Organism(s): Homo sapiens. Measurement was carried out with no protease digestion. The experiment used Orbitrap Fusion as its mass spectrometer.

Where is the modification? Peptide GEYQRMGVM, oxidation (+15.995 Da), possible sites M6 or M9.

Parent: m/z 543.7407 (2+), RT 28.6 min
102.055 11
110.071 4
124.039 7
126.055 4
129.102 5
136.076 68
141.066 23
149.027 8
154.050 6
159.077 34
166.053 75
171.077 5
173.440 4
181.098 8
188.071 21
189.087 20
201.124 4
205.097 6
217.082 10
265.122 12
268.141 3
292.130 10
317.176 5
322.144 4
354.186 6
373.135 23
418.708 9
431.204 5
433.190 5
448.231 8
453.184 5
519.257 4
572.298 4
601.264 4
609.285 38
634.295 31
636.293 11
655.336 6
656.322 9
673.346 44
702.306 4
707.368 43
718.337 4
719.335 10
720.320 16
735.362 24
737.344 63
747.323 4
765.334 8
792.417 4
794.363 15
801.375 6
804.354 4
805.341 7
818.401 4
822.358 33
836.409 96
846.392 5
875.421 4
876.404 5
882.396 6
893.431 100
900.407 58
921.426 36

When tested against y(1)+ at 166.053, b(7)+ at 822.358 and b(8)+ at 921.426, the placement at M9 holds and the placement at M6 does not. The modified residue is M9: GEYQRMGVM(ox).

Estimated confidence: firm, 99%
Matched peaks:
102.06: imm(E)
136.08: imm(Y)
159.08: a(2)+
166.05: y(1)+
201.12: y(2)-CH4SO+
265.12: y(2)+
292.13: int YQ
322.14: y(3)+
448.23: int YQR
453.18: y(4)+
609.29: y(5)+
634.30: b(5)+
673.35: y(6)-CH4SO+
720.32: y(6)-NH3+
737.34: y(6)+
747.32: b(6)-H2O+
765.33: b(6)+
794.36: a(7)+
822.36: b(7)+
836.41: y(7)-CH4SO+
893.43: a(8)+
900.41: y(7)+
921.43: b(8)+